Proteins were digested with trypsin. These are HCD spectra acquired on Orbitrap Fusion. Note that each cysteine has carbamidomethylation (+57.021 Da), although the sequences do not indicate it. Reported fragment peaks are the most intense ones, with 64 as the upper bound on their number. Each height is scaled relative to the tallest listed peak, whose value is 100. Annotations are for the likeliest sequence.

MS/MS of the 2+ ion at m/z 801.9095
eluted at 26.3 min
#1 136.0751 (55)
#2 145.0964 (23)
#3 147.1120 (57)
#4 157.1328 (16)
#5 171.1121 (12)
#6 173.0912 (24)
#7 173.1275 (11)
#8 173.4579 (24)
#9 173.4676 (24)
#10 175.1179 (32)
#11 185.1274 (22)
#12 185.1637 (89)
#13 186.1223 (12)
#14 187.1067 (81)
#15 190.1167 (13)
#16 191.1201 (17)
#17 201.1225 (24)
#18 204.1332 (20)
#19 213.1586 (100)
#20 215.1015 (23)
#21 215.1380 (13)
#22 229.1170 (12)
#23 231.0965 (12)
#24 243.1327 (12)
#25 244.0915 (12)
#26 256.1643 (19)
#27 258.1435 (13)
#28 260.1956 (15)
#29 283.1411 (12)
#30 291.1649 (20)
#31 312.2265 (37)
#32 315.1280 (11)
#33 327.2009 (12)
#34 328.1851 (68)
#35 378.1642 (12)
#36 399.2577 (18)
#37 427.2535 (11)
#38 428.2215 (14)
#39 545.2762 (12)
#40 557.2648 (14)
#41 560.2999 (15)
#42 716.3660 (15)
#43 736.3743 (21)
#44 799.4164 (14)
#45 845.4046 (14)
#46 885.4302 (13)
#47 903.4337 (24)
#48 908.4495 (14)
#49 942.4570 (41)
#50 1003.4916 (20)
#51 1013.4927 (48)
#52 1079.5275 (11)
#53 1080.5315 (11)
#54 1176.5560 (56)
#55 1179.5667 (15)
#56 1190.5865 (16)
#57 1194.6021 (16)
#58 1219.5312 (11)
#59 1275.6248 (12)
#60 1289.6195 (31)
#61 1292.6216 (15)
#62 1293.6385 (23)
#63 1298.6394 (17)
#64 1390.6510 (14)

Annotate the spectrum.
147.1120 -> y1 +K | 428.2215 -> y4 +SGH | 557.2648 -> y5 +E | 885.4302 -> y8 +SQI | 942.4570 -> y9 +G | 1013.4927 -> y10 +A | 1176.5560 -> y11 +Y | 1275.6248 -> y12 +V | 1390.6510 -> y13 +D | 213.1586 -> b2 +VI | 328.1851 -> b3 +D | 427.2535 -> b4 +V | 185.1637 -> a2 | 399.2577 -> a4 | 378.1642 -> int. DVY | 136.0751 -> imm Y

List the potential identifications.
VIDVYAGSQIESGHK
Conf.: near certain, 98%

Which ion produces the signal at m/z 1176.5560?
The m/z 1176.5560 peak is y11, meaning the last 11 residues (YAGSQIESGHK), charge 1+.

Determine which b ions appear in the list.
b2, b3 and b4.

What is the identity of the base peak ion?
Ion: b2. m/z: 213.1586. Corresponds to the first 2 residues (VI), charge 1+.